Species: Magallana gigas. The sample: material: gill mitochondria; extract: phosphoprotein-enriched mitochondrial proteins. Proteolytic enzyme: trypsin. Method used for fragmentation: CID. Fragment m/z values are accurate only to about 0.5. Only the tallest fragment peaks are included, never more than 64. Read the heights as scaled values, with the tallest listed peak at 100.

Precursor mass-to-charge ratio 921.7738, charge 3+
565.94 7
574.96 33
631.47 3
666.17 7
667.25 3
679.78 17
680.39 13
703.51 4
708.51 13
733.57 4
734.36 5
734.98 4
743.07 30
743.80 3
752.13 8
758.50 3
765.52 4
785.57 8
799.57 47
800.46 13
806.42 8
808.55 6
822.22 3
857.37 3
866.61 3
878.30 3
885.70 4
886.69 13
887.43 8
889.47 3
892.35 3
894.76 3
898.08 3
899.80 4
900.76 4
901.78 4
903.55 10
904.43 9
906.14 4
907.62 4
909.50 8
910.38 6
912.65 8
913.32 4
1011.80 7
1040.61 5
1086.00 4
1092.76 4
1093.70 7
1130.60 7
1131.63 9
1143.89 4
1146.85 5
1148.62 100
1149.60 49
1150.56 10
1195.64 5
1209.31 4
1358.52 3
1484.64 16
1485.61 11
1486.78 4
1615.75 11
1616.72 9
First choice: VPVTDYMTC[Propionamide]NYGSIPANTVMTSSLK (low)
Neutral mass: 2762.300 Da
Interpreted peaks: y11 (1148.62) | y11 isotope (1149.60) | b14-18^2+ (799.57) | y11^2+ (574.96) | b13-18^2+ (743.07) | b11^2+ (679.78) | b13-18 (1484.64) | b12^2+ (708.51) | b14 (1615.75) | b13-18 isotope (1485.61) | b14 isotope (1616.72) | y11-17 (1131.63) | b7 (806.42) | y11-18 (1130.60) | b14^2+ (808.55) | b10 (1195.64) | b22^2+ (1209.31) | b8 (907.62) | y14^2+ (703.51) | y7 (765.52) | b8-18 (889.47) | b11 (1358.52) | y12^2+ (631.47) | y8 (866.61)